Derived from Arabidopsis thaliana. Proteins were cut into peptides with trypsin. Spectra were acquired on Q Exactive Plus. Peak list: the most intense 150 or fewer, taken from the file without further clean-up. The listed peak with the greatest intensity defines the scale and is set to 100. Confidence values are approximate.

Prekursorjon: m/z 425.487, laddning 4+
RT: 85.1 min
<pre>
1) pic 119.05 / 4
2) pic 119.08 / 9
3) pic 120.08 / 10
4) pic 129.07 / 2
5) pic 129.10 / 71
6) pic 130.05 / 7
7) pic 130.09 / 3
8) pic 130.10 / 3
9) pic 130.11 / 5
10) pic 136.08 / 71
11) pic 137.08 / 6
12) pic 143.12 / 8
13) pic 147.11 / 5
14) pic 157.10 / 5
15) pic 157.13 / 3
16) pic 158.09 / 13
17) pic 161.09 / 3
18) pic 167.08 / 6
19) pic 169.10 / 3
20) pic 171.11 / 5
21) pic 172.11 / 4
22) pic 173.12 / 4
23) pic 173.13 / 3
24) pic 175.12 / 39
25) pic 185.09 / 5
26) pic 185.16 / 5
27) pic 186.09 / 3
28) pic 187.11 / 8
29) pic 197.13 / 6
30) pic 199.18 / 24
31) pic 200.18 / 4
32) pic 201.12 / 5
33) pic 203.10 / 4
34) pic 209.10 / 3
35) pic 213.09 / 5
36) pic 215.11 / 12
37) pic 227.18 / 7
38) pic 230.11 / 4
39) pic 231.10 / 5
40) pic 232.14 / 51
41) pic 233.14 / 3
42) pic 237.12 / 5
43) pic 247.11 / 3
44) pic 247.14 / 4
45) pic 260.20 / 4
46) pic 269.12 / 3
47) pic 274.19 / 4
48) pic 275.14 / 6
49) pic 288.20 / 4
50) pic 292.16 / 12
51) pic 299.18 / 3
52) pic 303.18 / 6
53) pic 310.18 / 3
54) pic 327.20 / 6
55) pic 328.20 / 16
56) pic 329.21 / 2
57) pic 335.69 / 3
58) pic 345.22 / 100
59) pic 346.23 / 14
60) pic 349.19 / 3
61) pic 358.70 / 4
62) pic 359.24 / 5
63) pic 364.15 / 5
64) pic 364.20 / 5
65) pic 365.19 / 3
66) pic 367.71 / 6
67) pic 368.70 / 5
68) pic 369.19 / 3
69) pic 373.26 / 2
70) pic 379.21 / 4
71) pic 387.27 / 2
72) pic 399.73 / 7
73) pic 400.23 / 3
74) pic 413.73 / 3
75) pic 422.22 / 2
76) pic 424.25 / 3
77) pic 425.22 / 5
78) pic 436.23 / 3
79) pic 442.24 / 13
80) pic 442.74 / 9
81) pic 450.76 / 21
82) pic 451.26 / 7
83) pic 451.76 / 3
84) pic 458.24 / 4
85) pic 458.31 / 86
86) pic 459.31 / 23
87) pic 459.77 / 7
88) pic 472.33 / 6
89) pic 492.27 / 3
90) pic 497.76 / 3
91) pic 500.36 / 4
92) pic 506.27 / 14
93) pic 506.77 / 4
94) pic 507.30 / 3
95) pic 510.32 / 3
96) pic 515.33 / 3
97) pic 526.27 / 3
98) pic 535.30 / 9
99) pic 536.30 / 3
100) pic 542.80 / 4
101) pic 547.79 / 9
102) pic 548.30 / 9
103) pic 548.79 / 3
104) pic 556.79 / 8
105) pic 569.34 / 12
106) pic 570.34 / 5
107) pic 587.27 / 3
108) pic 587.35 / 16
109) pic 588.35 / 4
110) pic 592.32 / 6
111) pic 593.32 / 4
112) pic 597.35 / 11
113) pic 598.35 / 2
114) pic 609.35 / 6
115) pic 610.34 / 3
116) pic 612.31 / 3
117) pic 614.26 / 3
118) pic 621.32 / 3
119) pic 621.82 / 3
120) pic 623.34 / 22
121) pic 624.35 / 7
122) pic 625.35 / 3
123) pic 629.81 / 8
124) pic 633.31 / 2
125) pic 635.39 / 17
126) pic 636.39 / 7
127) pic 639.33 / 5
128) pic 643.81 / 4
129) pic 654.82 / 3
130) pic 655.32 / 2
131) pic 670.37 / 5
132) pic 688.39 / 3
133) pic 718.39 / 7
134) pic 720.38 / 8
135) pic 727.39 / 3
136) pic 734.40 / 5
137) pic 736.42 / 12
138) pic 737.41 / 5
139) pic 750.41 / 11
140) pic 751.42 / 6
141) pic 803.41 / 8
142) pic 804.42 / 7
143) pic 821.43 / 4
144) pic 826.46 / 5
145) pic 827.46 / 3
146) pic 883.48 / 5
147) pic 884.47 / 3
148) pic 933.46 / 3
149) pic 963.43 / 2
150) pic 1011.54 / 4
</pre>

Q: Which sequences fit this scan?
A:
1) YKGIAHGVGQTEILGR: almost certain

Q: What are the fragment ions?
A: 129.10 = int. GV-CO, 136.08 = imm Y, 137.08 = imm Y isotope, 143.12 = int. GI-CO, 157.10 = int. GV, 158.09 = y1-NH3, 171.11 = int. GI, 173.12 = y3++, 175.12 = y1, 186.09 = int. GQ, 199.18 = int. IL-CO, 200.18 = int. IL-CO isotope, 203.10 = int. TE-CO, 209.10 = int. AH, 213.09 = int. TE-H2O, 215.11 = y2-NH3, 227.18 = int. IL, 230.11 = int. QT, 231.10 = int. TE, 232.14 = y2, 233.14 = y2 isotope, 275.14 = b2-NH3, 292.16 = b2, 328.20 = y3-NH3, 329.21 = y3-NH3 isotope, 335.69 = b6++, 345.22 = y3, 346.23 = y3 isotope, 349.19 = b3, 364.20 = b7++, 365.19 = int. AHGV, 379.21 = int. GIAH, 413.73 = b8++, 442.24 = b9++, 442.74 = b9++ isotope, 458.31 = y4, 459.31 = y4 isotope, 497.76 = b10-NH3++, 506.27 = b10++, 506.77 = b10++ isotope, 547.79 = b11-H2O++, 548.30 = b11-H2O++ isotope, 556.79 = b11++, 569.34 = y5-H2O, 570.34 = y5-H2O isotope, 587.35 = y5, 588.35 = y5 isotope, 612.31 = b12-H2O++, 621.32 = b12++, 621.82 = b12++ isotope, 670.37 = b6, 688.39 = y6, 727.39 = b7, 734.40 = b14++, 826.46 = b8, 827.46 = b8 isotope, 883.48 = b9, 1011.54 = b10

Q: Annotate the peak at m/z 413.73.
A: You are looking at b8++ at m/z 413.73, which corresponds to the first 8 residues (YKGIAHGV), charge 2+.

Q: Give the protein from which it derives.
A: Protein DNA-DAMAGE INDUCIBLE 1 (DDI1, Q1EBV4), residues 244 to 259; number of other genes with the same peptide: 1.

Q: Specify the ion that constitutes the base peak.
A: That peak, m/z 345.22, is y3: the last 3 residues (LGR), charge 1+.